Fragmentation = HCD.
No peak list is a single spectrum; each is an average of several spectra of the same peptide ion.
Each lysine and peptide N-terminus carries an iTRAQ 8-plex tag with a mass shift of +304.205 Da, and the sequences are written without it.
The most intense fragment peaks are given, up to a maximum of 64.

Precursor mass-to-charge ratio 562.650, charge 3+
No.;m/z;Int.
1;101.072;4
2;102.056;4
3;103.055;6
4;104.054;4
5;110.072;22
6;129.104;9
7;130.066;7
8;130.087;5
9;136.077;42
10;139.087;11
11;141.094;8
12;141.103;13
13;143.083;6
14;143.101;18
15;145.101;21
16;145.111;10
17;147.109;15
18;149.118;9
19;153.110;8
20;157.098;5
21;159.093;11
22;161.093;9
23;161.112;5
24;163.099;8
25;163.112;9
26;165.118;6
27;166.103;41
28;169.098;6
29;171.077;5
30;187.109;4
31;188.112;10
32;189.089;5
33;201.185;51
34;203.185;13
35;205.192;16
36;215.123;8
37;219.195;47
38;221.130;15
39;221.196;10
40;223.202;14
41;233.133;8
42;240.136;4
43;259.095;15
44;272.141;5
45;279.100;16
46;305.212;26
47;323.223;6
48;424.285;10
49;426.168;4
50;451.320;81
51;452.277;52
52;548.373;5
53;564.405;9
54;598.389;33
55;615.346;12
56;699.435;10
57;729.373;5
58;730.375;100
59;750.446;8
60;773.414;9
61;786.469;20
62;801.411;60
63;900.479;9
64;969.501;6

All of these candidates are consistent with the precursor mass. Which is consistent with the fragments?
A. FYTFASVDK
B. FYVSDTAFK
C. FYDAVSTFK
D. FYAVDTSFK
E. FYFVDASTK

Answer: C

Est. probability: 0.99
Assignments: 451.32 = y1 | 598.39 = y2 | 699.44 = y3 | 786.47 = y4 | 615.35 = b2 | 730.38 = b3 | 801.41 = b4 | 900.48 = b5 | 969.50 = b6-H2O | 424.29 = a1 | 773.41 = a4 | 161.09 = internal ST-CO | 169.10 = internal VS-H2O | 171.08 = internal ST-H2O | 187.11 = internal VS | 189.09 = internal ST | 279.10 = internal YD | 136.08 = Imm-Y | 305.21 = cleaved tag